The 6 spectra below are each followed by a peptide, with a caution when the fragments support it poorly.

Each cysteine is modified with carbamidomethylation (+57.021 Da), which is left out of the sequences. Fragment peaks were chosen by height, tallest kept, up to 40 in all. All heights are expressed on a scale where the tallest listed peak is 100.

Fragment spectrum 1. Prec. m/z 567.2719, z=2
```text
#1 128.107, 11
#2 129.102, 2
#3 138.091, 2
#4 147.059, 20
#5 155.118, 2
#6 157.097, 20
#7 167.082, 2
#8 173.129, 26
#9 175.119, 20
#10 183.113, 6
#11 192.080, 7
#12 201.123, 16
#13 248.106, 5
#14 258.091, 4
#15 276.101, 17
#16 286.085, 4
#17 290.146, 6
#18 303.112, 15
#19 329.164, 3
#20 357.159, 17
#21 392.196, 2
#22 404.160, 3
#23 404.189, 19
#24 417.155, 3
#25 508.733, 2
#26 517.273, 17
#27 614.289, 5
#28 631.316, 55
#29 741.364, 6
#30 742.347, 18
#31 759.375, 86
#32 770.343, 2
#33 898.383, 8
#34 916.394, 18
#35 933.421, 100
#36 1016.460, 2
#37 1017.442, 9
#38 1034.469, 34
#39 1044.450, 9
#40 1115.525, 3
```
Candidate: unassigned

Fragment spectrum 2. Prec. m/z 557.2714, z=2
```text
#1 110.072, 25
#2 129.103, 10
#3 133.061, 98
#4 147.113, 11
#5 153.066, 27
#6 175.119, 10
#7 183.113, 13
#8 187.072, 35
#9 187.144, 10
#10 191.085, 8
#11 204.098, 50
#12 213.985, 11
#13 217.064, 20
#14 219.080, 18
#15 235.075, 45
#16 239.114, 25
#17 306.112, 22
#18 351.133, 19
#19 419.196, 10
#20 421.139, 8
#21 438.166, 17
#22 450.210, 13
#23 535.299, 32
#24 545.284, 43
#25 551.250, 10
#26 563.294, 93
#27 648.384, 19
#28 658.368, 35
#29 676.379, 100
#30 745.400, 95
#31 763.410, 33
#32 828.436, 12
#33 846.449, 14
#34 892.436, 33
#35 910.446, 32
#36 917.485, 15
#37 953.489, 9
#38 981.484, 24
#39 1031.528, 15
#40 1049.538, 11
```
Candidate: no confident match

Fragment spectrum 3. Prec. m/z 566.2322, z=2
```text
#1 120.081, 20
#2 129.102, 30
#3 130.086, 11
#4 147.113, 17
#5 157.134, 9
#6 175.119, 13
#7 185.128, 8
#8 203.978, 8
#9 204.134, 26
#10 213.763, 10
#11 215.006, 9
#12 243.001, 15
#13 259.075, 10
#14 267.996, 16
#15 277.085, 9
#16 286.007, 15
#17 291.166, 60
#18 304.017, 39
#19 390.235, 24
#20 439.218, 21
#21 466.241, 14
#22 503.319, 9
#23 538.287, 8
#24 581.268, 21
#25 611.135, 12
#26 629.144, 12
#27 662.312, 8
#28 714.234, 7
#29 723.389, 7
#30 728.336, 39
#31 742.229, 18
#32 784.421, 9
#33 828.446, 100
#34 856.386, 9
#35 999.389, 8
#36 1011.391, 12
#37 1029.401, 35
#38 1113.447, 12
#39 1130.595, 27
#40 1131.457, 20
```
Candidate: unknown

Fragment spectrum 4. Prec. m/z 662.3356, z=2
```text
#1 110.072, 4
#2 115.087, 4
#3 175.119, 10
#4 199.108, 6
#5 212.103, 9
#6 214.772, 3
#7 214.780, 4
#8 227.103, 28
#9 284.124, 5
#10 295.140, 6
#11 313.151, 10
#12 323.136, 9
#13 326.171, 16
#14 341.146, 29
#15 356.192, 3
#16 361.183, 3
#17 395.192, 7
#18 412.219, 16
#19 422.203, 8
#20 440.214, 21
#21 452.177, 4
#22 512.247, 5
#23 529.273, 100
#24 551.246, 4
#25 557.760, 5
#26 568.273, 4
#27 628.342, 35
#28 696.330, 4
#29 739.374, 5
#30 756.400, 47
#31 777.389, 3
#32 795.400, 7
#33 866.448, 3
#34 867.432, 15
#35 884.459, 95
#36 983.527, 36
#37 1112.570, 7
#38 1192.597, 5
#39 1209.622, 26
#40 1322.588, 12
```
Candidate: unknown

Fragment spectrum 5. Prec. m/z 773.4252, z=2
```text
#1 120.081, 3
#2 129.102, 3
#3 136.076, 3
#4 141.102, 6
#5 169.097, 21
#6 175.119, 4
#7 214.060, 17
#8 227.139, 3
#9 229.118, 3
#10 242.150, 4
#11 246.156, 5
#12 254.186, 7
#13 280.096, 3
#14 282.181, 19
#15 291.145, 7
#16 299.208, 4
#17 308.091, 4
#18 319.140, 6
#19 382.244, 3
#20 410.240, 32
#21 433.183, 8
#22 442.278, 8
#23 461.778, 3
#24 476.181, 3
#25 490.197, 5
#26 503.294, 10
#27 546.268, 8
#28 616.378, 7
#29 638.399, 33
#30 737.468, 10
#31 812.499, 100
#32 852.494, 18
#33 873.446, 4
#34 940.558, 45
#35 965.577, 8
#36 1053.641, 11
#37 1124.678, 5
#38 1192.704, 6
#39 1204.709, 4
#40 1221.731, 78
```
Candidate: unknown

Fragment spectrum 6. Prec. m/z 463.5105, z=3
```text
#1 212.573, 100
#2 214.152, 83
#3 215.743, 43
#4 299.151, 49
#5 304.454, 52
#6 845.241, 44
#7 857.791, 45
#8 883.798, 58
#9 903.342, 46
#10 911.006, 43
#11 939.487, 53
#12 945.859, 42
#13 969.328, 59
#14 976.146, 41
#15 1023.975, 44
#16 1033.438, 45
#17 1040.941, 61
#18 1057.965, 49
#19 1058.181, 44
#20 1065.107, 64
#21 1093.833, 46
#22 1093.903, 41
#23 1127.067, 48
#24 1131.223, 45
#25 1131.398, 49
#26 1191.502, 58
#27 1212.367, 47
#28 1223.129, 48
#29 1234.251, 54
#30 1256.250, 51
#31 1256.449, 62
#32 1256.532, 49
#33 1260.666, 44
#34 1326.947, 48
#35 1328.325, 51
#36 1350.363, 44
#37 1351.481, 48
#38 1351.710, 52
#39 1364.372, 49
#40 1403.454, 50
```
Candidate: unassigned

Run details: The sample was obtained from Homo sapiens. Digestion enzyme: trypsin. Acquisition instrument: Q Exactive HF. Fragment m/z values are singly charged equivalents where a charge could be assigned, and as recorded otherwise.